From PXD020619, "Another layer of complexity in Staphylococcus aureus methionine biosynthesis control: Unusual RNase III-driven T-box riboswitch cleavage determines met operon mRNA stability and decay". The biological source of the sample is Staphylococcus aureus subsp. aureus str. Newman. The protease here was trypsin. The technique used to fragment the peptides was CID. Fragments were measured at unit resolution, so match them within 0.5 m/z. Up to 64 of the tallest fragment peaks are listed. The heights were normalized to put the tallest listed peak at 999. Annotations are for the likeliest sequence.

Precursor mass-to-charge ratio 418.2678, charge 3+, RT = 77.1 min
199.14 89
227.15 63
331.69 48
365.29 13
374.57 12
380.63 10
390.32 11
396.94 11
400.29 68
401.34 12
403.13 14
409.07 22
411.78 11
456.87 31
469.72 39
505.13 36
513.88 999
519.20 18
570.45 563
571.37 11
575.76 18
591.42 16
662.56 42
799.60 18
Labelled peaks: {"662.56": "y(6)", "331.69": "y(6)^2", "400.29": "y(7)^2", "456.87": "y(8)^2", "513.88": "y(9)^2", "570.45": "y(10)^2", "227.15": "b(2)", "591.42": "b(5)", "199.14": "a(2)"}
Best match: ILNIHPSLLPK(+8.01)
P(correct): 0.99
Modified residues: a heavy SILAC label on K11 | Calculated mass: 1251.7794 Da | Error: +1.7 ppm | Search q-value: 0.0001 | Protein match: Phosphoribosylglycinamide formyltransferase (purN, P65897) | Precursor neutral mass: 1251.782 Da